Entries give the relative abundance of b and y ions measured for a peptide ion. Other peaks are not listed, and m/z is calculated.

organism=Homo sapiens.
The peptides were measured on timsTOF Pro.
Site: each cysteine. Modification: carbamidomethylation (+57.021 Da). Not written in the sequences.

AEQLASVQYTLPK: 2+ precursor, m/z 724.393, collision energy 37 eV
{244.166, 85} <y2>
{329.146, 100} <b3>
{458.297, 82} <y4>
{513.267, 49} <b5>
{600.299, 42} <b6>
{621.361, 44} <y5>
{749.419, 85} <y6>
{848.488, 79} <y7>
{935.520, 77} <y8>
{1006.557, 63} <y9>
{1119.641, 21} <y10>
{1247.699, 86} <y11>

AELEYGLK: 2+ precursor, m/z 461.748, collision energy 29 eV
{317.218, 48} <y3>
{480.282, 40} <y4>
{609.324, 100} <y5>
{722.408, 50} <y6>
{851.451, 51} <y7>

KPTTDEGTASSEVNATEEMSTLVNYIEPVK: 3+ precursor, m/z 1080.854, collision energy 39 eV
{343.234, 56} <y3>
{472.277, 50} <y4>
{585.361, 69} <y5>
{672.320, 50} <b6>
{748.424, 69} <y6>
{859.889, 56} <b17^2>
{862.467, 73} <y7>
{876.940, 43} <y15^2>
{912.458, 68} <y16^2>
{924.411, 100} <b18^2>
{961.535, 27} <y8>
{989.931, 87} <b19^2>
{1033.447, 67} <b20^2>
{1074.619, 49} <y9>
{1075.490, 77} <b11>
{1083.971, 82} <b21^2>
{1190.047, 59} <b23^2>
{1393.740, 71} <y12>
{1449.663, 53} <b27^2>

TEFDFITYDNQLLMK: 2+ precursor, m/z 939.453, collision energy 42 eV
{378.166, 40} <b3>
{391.237, 47} <y3>
{493.193, 62} <b4>
{504.321, 43} <y4>
{640.261, 67} <b5>
{746.423, 100} <y6>
{753.345, 76} <b6>
{854.393, 61} <b7>
{861.450, 47} <y7>
{1024.513, 47} <y8>
{1125.561, 32} <y9>
{1238.645, 44} <y10>
{1385.713, 54} <y11>
{1500.740, 21} <y12>

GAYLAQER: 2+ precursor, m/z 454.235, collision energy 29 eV
{292.129, 24} <b3>
{304.162, 17} <y2>
{432.220, 13} <y3>
{503.257, 100} <y4>
{616.341, 18} <y5>
{779.405, 14} <y6>

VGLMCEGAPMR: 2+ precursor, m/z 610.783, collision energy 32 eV
{270.181, 51} <b3>
{401.222, 38} <b4>
{403.212, 62} <y3>
{474.249, 48} <y4>
{531.271, 100} <y5>
{660.313, 76} <y6>
{820.344, 21} <y7>
{951.385, 27} <y8>
{1064.469, 34} <y9>
{1121.490, 7} <y10>

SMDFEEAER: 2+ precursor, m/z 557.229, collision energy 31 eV
{334.107, 35} <b3>
{375.199, 17} <y3>
{504.241, 44} <y4>
{633.284, 54} <y5>
{780.352, 19} <y6>
{895.379, 100} <y7>
{1026.420, 15} <y8>

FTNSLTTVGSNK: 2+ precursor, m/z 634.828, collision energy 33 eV
{348.188, 76} <y3>
{405.209, 44} <y4>
{504.278, 100} <y5>
{605.325, 69} <y6>
{706.373, 78} <y7>
{819.457, 74} <y8>
{906.489, 83} <y9>
{1020.532, 99} <y10>
{1122.543, 79} <b11>